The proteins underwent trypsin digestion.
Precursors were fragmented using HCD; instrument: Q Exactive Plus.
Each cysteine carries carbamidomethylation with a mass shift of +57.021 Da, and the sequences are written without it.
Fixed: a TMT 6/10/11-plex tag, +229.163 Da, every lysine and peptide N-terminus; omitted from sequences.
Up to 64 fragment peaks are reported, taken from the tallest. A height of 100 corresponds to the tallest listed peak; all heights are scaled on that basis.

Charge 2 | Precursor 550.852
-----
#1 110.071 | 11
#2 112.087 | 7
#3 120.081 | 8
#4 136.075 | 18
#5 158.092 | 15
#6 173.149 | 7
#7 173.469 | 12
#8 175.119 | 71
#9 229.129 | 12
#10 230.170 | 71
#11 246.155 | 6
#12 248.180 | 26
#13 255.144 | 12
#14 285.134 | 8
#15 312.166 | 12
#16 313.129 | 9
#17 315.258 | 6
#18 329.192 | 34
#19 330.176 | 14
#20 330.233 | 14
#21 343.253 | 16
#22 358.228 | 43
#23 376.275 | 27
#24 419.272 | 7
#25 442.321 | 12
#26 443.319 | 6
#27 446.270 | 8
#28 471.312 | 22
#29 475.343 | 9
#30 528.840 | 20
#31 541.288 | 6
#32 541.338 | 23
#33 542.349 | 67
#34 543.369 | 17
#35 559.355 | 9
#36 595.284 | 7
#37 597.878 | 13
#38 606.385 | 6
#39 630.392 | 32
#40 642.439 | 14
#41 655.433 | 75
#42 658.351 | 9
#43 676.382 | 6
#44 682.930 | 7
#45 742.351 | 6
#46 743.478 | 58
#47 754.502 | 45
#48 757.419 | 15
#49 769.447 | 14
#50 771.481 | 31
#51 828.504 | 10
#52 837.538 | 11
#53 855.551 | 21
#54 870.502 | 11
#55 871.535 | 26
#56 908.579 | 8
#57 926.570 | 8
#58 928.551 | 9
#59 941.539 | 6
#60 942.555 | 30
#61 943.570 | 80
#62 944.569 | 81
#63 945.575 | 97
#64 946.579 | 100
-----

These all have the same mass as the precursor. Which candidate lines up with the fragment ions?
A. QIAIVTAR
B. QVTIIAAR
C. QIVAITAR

Chosen: A (QIAIVTAR).

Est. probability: 0.99
Peaks accounted for: 175.119 [y1], 246.155 [y2], 446.270 [y4], 559.355 [y5], 630.392 [y6], 743.478 [y7], 358.228 [b1], 471.312 [b2], 542.349 [b3], 655.433 [b4], 754.502 [b5], 855.551 [b6], 158.092 [y1-17], 229.129 [y2-17], 329.192 [y3-18], 330.176 [y3-17], 837.538 [b6-18], 908.579 [b7-18], 330.233 [a1], 443.319 [a2], 112.087 [Imm-R-17], 230.170 [tag ion]
Likely interfering peptide: LVTVEGPR, 2+, precursor 550.34. Ions: 442.321 [b2], 543.369 [b3], 642.439 [b4], 658.351 [y6], 757.419 [y7], 771.481 [b5], 828.504 [b6]